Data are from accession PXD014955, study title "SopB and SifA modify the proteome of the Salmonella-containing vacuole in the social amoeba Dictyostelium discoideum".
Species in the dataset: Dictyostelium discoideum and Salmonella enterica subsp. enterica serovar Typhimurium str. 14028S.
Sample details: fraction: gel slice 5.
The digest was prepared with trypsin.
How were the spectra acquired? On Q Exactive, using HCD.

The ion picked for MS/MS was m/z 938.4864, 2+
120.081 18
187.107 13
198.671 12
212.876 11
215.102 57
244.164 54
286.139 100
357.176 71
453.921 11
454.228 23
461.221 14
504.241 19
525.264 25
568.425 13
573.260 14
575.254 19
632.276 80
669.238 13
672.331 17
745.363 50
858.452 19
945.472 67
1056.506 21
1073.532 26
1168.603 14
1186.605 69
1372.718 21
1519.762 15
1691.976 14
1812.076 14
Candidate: DVAAFSVLQSILGNGC[Carbamidomethyl]PK (confidence 99%)
Mods: carbamidomethylation on C16; Chemical formula: C82H134N22O26S; Share of listed intensity explained: 85%; Cleavages seen: 13 of 17; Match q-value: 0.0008; From protein: Mitochondrial-processing peptidase subunit alpha-2 (mppA2, Q54F93); Position in protein: 270-287
Peak annotations:
  120.081 imm F
  187.107 a(2)
  215.102 b(2)
  244.164 y(2)
  286.139 b(3)
  357.176 b(4)
  461.221 y(4)
  504.241 b(5)
  573.260 b(6)-H2O
  575.254 y(5)
  632.276 y(6)
  672.331 b(7)-H2O
  745.363 y(7)
  858.452 y(8)
  945.472 y(9)
  1056.506 y(10)-NH3
  1073.532 y(10)
  1168.603 y(11)-H2O
  1186.605 y(11)
  1372.718 y(13)
  1519.762 y(14)